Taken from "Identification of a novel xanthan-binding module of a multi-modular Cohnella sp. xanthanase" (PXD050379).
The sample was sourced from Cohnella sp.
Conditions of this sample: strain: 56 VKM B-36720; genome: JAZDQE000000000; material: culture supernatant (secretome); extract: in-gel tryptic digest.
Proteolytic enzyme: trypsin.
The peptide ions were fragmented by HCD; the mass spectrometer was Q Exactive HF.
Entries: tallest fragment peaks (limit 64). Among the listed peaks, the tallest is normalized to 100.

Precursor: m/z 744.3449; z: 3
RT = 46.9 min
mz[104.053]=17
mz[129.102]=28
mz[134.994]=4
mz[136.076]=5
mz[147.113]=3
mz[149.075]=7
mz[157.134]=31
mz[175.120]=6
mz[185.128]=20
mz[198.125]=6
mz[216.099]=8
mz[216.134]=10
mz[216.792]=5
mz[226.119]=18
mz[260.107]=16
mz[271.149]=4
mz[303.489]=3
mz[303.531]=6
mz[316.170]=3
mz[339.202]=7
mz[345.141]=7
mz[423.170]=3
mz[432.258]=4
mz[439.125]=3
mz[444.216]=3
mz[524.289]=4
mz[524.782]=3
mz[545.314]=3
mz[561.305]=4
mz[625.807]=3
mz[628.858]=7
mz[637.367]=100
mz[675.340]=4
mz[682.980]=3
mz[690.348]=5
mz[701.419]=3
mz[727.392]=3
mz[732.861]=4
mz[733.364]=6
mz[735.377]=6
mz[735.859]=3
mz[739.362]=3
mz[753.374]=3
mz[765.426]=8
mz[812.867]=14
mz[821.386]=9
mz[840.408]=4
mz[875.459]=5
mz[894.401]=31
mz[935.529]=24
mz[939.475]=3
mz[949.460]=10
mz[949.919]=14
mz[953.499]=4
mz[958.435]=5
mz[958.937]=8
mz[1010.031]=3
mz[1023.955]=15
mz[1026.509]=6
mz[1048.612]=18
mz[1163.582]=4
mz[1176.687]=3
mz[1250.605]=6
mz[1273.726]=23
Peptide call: AIMQYC[Carbamidomethyl]DVSDVKMEEGSLR (0.99)
Modified residues: carbamidomethylation on C6
Calculated monoisotopic mass: 2230.0068 Da
Mass error: +2.7 ppm
Share of listed intensity explained: 39%
Cleavages seen: 15 of 18
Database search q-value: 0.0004
Measured neutral mass: 2230.013 Da
Order not fixed by the main ion series: A1-I2, G16-L18
Peak identities: [(175.12, "y1"), (432.26, "y4"), (561.31, "y5"), (690.35, "y6"), (821.39, "y7"), (949.46, "y8"), (524.78, "y9^2"), (1163.58, "y10"), (1250.61, "y11"), (625.81, "y11^2"), (675.34, "y12^2"), (732.86, "y13^2"), (812.87, "y14^2"), (894.40, "y15^2"), (958.44, "y16^2"), (1023.96, "y17^2"), (185.13, "b2"), (316.17, "b3"), (949.92, "y16-17^2"), (157.13, "a2"), (423.17, "internal MQY"), (104.05, "Imm-M"), (136.08, "Imm-Y"), (733.36, "y13^2 13C"), (958.94, "y16^2 13C")]